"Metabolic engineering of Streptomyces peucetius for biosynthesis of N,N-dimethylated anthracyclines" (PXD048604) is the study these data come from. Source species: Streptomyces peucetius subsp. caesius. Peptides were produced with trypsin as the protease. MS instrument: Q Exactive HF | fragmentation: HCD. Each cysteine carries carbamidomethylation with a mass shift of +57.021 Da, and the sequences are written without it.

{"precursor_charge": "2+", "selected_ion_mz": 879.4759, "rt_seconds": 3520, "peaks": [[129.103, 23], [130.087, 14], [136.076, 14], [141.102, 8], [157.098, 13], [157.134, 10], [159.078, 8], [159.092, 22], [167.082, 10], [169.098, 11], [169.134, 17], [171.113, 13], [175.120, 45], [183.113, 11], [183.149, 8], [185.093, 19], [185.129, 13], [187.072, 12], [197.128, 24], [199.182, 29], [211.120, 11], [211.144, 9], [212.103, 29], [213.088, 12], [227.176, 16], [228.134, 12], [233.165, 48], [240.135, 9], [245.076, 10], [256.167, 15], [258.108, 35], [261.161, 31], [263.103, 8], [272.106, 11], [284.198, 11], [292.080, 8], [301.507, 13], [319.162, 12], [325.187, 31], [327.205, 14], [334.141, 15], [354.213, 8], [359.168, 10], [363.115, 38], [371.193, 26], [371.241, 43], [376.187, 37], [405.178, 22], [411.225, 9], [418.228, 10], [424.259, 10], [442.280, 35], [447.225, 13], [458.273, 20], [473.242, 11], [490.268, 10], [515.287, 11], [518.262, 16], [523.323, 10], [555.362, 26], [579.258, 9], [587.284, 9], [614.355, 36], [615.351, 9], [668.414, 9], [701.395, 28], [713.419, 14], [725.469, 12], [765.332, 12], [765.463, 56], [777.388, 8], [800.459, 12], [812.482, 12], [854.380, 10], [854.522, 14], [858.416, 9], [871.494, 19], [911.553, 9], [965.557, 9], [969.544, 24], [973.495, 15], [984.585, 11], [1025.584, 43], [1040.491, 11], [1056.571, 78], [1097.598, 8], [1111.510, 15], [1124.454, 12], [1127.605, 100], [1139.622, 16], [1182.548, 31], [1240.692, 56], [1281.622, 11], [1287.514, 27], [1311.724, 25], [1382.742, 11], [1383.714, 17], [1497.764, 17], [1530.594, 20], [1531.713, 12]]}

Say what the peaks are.
  175.120 y1 +R
  371.241 y3 +PV
  442.280 y4 +A
  555.362 y5 +L
  725.469 y7 +AV
  969.544 y9 +DE
  1056.571 y10 +S
  1127.605 y11 +A
  1240.692 y12 +L
  1311.724 y13 +A
  261.161 b2 +LF
  376.187 b3 +D
  447.225 b4 +A
  518.262 b5 +A
  354.213 y3-NH3
  233.165 a2
  490.268 a5
  256.167 AAL internal
  258.108 DAA internal
  284.198 AVL internal
  327.205 AALA internal
  334.141 FDA internal
  371.193 DAAL internal
  405.178 FDAA internal

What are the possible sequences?
LFDAALASDEAVLAPVR - near certain

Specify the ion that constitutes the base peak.
m/z 1127.605 is due to y11, that is, the last 11 residues (ASDEAVLAPVR), charge 1+.

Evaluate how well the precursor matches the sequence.
Compared with the calculated m/z (879.4753), the error amounts to +0.7 ppm.

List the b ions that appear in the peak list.
b2, b3, b4 and b5.

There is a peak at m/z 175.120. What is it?
m/z 175.120 represents y1, namely the last residue (R), charge 1+.